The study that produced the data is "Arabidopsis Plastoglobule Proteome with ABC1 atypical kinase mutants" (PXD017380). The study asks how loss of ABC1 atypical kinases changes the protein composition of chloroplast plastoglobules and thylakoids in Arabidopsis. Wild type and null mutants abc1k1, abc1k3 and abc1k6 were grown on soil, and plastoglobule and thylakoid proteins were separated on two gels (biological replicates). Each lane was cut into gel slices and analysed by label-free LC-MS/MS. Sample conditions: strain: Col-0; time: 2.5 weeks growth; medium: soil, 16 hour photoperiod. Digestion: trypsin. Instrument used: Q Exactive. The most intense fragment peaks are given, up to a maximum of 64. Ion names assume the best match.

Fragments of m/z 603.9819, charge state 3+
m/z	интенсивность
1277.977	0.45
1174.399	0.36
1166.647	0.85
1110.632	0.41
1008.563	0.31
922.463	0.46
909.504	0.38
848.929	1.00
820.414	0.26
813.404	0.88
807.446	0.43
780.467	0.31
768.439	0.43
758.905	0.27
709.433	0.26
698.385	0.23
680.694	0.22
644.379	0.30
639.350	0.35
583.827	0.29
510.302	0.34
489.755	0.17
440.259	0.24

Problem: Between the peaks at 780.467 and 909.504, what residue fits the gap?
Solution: The gap equals 129.037 and corresponds to glutamate (E), which has a residue mass of 129.043.

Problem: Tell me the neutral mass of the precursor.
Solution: Take the m/z, subtract 1.00728, multiply what remains by 3, and you get 1808.924 Da.

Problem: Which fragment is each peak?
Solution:
m/z 510.302: y4
m/z 583.827: y11 2+
m/z 639.350: y12-NH3 2+
m/z 698.385: y13 2+
m/z 709.433: y6
m/z 780.467: y7
m/z 813.404: y15 2+
m/z 848.929: y16 2+
m/z 909.504: y8
m/z 1008.563: y9
m/z 1166.647: y11

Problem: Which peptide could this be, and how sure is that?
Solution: LADDTQGTVEAAKYLSK (prob. 99%)

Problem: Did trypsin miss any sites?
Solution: The sequence shows 1: after K13.